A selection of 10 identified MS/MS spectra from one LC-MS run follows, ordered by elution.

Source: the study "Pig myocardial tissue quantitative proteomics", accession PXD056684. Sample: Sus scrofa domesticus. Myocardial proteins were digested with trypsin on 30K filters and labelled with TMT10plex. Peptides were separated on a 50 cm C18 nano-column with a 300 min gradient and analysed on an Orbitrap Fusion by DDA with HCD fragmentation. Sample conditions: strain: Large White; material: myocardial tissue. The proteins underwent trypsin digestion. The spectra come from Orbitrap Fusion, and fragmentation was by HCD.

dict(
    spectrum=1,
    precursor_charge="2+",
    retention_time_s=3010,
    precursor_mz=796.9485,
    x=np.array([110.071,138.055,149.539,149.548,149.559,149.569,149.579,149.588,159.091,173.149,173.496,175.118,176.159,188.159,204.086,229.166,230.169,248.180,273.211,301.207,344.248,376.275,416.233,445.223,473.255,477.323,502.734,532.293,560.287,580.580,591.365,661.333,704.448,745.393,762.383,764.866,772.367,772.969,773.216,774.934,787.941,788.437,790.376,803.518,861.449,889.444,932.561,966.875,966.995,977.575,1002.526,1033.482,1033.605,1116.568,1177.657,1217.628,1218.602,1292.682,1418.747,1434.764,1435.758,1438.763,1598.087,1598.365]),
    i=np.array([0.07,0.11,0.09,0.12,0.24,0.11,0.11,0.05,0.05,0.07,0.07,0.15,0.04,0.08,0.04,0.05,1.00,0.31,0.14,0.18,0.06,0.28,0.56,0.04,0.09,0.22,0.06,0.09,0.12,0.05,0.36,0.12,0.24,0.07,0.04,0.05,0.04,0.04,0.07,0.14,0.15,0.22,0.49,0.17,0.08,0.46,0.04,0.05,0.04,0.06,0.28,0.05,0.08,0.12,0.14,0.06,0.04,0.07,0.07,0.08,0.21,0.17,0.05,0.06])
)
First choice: (+229.16)-ADGSTEVINTK(+229.16)
Confidence: 0.99
Could also be: -
Matched peaks:
376.275,y(1)
477.323,y(2)
591.365,y(3)
704.448,y(4)
803.518,y(5)
932.561,y(6)
1033.605,y(7)
1177.657,y(9)
1292.682,y(10)
301.207,b(1)
416.233,b(2)
473.255,b(3)
560.287,b(4)
661.333,b(5)
790.376,b(6)
889.444,b(7)
1002.526,b(8)
1116.568,b(9)
1217.628,b(10)
772.367,b(6)-H2O
273.211,a(1)
532.293,a(4)
762.383,a(6)
861.449,a(7)
787.941,parent-H2O++
788.437,parent-NH3++
230.169,intact tag

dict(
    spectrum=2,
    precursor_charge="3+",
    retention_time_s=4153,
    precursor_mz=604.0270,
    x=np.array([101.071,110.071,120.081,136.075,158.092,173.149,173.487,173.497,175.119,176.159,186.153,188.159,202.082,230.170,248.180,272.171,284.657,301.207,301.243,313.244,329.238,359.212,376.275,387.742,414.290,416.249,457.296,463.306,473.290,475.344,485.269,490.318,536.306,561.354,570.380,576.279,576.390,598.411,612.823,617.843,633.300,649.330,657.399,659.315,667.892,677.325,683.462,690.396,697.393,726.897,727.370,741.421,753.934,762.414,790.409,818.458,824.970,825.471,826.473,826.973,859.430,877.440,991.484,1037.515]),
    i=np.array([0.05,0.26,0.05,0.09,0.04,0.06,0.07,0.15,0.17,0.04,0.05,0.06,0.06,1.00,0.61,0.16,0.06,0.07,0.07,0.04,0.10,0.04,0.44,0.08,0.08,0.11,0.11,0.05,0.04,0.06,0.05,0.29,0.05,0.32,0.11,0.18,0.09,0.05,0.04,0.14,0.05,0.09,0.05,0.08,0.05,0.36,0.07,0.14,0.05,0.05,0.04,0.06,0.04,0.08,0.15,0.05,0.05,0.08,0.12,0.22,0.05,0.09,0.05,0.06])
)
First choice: (+229.16)-VFNGK(+229.16)DDISK(+229.16)
Confidence: 0.90
Could also be: -
Matched peaks:
376.275,y(1)
463.306,y(2)
576.390,y(3)
667.892,y(8)++
741.421,y(9)++
329.238,b(1)
617.843,b(7)++
301.243,a(1)
120.081,imm(F)
230.170,intact tag
Probably co-isolated: (+229.16)-WC(+57.02)TISNQEANK(+229.16) (3+), giving y(2) 490.318, y(3) 561.354, b(2) 576.279, b(3) 677.325, y(4) 690.396, b(4) 790.409, y(5) 818.458, b(5) 877.440, b(6) 991.484

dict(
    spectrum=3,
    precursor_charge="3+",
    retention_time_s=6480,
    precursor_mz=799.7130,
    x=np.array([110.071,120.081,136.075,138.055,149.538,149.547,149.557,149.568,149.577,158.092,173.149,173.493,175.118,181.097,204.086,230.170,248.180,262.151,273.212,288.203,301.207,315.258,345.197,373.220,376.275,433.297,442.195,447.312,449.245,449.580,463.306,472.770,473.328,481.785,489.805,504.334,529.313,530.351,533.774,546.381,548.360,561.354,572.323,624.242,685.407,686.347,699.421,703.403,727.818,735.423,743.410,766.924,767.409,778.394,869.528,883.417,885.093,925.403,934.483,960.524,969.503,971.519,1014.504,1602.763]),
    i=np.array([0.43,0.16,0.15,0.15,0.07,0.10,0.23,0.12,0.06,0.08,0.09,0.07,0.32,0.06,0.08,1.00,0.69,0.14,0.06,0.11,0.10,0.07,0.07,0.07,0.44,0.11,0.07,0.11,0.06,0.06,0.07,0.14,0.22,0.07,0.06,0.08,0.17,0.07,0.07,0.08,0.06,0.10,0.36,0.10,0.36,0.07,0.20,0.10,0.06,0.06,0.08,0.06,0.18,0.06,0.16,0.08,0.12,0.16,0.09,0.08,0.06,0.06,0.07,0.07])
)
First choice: (+229.16)-VQDIPTGADSC(+57.02)VTSLSC(+57.02)DSR
Confidence: 0.90
Could also be: -
Matched peaks:
175.118,y(1)
262.151,y(2)
624.242,y(5)
925.403,y(8)
572.323,b(3)
685.407,b(4)
158.092,y(1)-NH3
230.170,intact tag

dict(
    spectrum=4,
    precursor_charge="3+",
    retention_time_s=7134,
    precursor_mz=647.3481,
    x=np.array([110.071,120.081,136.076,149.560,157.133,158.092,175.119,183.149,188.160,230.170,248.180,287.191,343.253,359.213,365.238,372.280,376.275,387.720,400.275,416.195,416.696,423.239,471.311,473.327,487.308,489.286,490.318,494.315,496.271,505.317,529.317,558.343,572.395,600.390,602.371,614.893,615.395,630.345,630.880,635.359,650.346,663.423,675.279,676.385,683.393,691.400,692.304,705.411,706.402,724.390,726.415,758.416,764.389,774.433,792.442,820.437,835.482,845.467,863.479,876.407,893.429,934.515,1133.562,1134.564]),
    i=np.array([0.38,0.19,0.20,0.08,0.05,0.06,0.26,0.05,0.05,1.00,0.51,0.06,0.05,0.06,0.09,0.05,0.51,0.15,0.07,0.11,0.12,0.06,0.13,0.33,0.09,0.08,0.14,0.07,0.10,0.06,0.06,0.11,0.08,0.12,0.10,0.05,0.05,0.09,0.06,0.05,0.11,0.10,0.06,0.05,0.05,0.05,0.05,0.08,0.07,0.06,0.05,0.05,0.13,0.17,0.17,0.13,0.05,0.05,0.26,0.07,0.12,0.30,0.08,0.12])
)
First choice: (+229.16)-LQSFSAAIENC(+57.02)NK(+229.16)
Confidence: 0.99
Could also be: -
Matched peaks:
376.275,y(1)
490.318,y(2)
650.346,y(3)
764.389,y(4)
893.429,y(5)
343.253,b(1)
471.311,b(2)
558.343,b(3)
705.411,b(4)
792.442,b(5)
863.479,b(6)
934.515,b(7)
876.407,y(5)-NH3
774.433,b(5)-H2O
845.467,b(6)-H2O
835.482,a(6)
120.081,imm(F)
230.170,intact tag

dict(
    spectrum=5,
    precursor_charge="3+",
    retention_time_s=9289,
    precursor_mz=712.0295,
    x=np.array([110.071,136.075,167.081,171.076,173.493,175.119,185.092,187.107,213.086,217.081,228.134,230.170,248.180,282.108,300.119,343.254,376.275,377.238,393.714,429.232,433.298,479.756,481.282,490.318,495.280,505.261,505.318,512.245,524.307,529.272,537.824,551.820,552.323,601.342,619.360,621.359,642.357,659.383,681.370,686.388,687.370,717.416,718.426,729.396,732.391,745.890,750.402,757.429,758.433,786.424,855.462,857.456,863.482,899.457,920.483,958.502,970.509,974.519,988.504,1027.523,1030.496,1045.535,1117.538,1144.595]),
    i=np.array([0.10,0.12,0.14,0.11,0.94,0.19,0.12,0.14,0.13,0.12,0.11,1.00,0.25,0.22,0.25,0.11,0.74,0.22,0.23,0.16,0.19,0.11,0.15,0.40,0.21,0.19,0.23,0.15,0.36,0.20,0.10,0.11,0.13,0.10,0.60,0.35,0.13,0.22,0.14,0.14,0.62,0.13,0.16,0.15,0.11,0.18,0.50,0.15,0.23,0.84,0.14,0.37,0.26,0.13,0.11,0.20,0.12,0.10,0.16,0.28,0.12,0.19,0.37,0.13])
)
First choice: (+229.16)-FFYVSEDPSDVNEK(+229.16)
Confidence: 0.99
Could also be: -
Matched peaks:
376.275,y(1)
505.318,y(2)
619.360,y(3)
718.426,y(4)
920.483,y(6)
377.238,b(1)
524.307,b(2)
687.370,b(3)
1117.538,b(7)
855.462,b(5)-H2O
282.108,internal DPS-H2O
300.119,internal DPS
136.075,imm(Y)
230.170,intact tag
Probably co-isolated: (+229.16)-LEEAGGATSVQIEMNK(+229.16) (3+), giving y(2) 490.318, b(3) 601.342, y(3) 621.359, b(5) 729.396, y(4) 750.402, b(7) 857.456, y(5) 863.482, b(8) 958.502, b(9) 1045.535

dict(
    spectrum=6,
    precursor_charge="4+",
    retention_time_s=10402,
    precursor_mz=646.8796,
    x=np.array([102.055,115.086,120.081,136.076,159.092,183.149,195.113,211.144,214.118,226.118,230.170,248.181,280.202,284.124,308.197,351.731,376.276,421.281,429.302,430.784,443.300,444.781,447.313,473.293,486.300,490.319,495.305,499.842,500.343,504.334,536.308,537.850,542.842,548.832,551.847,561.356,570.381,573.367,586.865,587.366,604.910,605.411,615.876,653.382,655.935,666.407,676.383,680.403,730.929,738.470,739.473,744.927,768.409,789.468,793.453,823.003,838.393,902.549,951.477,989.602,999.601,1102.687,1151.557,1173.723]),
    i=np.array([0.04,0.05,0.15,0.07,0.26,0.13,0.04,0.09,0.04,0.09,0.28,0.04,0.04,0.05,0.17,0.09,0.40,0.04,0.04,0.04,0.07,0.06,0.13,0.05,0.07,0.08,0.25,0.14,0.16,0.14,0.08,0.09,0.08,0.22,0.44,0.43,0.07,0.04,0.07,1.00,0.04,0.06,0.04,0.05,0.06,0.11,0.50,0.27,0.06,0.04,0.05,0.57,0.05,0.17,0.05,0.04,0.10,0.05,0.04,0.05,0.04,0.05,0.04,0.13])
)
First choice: (+229.16)-K(+229.16)DSVTLAWEPPLIDGGAK(+229.16)
Confidence: 0.99
Could also be: -
Matched peaks:
376.276,y(1)
447.313,y(2)
504.334,y(3)
561.356,y(4)
676.383,y(5)
789.468,y(6)
902.549,y(7)
999.601,y(8)
548.832,y(9)++
351.731,b(2)++
444.781,b(4)++
989.602,b(5)
495.305,b(5)++
1102.687,b(6)
551.847,b(6)++
1173.723,b(7)
587.366,b(7)++
680.403,b(8)++
744.927,b(9)++
793.453,b(10)++
429.302,y(2)-H2O
486.300,b(5)-H2O++
542.842,b(6)-H2O++
183.149,internal PL-CO
195.113,internal PP
211.144,internal PL
308.197,internal PPL
421.281,internal PPLI
536.308,internal PPLID
102.055,imm(E)
159.092,imm(W)
230.170,intact tag

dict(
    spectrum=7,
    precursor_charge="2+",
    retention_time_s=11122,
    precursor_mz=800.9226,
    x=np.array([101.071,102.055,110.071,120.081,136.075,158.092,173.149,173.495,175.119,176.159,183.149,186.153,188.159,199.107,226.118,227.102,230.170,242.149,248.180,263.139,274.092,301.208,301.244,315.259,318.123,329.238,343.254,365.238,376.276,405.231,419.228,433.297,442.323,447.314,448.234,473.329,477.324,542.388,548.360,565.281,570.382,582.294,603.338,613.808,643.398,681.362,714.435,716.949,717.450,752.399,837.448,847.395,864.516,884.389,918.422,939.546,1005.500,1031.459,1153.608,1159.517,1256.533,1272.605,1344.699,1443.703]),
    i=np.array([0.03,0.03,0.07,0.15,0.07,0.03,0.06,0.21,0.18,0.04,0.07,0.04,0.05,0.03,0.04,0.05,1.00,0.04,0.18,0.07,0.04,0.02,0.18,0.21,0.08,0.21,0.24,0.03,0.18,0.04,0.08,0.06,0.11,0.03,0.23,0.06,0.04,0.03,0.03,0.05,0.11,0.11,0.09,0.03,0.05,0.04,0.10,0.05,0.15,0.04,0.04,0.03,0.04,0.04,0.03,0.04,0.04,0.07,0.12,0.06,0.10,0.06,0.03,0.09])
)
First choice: (+229.16)-VLQFFSSDIC(+57.02)R
Confidence: 0.99
Could also be: -
Matched peaks:
175.119,y(1)
448.234,y(3)
884.389,y(7)
1031.459,y(8)
1159.517,y(9)
1272.605,y(10)
329.238,b(1)
442.323,b(2)
570.382,b(3)
717.450,b(4)
864.516,b(5)
1153.608,b(8)
158.092,y(1)-NH3
318.123,y(2)-NH3
301.244,a(1)
542.388,a(3)
101.071,imm(Q)
120.081,imm(F)
230.170,intact tag

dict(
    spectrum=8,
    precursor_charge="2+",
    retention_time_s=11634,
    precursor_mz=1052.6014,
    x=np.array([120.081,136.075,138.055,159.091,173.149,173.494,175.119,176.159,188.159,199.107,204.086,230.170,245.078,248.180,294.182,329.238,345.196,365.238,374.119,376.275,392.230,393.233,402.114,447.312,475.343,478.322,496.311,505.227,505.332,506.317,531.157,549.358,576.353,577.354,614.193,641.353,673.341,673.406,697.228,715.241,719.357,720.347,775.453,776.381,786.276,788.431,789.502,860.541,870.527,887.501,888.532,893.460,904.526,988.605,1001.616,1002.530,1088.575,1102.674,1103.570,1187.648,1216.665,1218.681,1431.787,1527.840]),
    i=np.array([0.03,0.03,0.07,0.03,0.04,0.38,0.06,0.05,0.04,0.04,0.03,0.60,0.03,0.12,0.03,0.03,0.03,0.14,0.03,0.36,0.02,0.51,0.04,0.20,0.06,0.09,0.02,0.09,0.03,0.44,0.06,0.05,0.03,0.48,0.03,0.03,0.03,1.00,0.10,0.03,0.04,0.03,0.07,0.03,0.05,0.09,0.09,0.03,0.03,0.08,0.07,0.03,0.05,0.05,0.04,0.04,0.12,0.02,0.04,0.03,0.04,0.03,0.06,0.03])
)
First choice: (+229.16)-YIAPTILTDVDPEAK(+229.16)
Confidence: 0.99
Could also be: -
Matched peaks:
376.275,y(1)
447.312,y(2)
576.353,y(3)
673.406,y(4)
788.431,y(5)
887.501,y(6)
1002.530,y(7)
1103.570,y(8)
1216.665,y(9)
1527.840,y(12)
393.233,b(1)
506.317,b(2)
577.354,b(3)
775.453,b(5)
888.532,b(6)
1001.616,b(7)
1102.674,b(8)
1431.787,b(11)
870.527,b(6)-H2O
365.238,a(1)
478.322,a(2)
549.358,a(3)
860.541,a(6)
199.107,internal PT
641.353,internal PTILTD
136.075,imm(Y)
230.170,intact tag

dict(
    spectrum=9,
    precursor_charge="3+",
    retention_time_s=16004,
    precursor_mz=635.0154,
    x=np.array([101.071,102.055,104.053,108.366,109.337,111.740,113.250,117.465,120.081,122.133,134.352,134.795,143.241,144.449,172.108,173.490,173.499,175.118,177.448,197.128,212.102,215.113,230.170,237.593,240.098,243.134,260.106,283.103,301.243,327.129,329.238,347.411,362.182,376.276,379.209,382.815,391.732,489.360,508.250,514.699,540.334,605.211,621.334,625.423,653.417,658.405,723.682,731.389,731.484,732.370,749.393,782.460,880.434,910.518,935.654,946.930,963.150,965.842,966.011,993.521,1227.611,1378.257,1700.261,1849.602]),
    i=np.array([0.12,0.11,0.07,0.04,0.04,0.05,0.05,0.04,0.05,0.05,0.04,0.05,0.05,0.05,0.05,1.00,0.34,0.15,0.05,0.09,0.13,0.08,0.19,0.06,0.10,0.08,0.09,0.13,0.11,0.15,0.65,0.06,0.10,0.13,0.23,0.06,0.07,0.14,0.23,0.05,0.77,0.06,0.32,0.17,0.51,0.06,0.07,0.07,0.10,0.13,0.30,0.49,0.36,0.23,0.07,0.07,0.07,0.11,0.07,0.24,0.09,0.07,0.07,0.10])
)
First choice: (+229.16)-VPNLEQLMQLEFGR
Confidence: 0.99
Could also be: -
Matched peaks:
175.118,y(1)
379.209,y(3)
508.250,y(4)
621.334,y(5)
749.393,y(6)
880.434,y(7)
993.521,y(8)
329.238,b(1)
540.334,b(3)
653.417,b(4)
782.460,b(5)
910.518,b(6)
215.113,y(2)-NH3
362.182,y(3)-NH3
731.389,y(6)-H2O
732.370,y(6)-NH3
301.243,a(1)
625.423,a(4)
212.102,internal PN
243.134,internal LE
260.106,internal MQ
101.071,imm(Q)
102.055,imm(E)
104.053,imm(M)
120.081,imm(F)
230.170,intact tag

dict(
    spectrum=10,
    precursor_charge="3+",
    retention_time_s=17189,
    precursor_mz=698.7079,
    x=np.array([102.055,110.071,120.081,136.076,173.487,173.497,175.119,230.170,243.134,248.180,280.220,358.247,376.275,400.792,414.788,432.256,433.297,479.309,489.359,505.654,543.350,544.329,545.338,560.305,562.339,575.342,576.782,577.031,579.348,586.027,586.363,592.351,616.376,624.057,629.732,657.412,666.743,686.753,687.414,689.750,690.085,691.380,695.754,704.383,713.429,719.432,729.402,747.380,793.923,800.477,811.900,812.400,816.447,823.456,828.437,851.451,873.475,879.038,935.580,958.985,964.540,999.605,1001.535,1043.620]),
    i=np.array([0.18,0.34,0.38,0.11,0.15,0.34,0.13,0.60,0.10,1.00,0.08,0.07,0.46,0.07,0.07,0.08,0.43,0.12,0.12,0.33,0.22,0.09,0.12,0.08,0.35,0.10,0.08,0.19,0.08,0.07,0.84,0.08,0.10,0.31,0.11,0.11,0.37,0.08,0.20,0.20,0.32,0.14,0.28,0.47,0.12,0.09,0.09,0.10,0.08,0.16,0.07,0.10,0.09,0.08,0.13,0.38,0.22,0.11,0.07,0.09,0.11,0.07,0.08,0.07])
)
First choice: (+229.16)-TMLEFLEQGEAALSVAR
Confidence: 0.99
Could also be: -
Matched peaks:
175.119,y(1)
432.256,y(4)
545.338,y(5)
616.376,y(6)
687.414,y(7)
816.447,y(8)
873.475,y(9)
1001.535,y(10)
575.342,b(3)
704.383,b(4)
851.451,b(5)
964.540,b(6)
823.456,a(5)
102.055,imm(E)
120.081,imm(F)
230.170,intact tag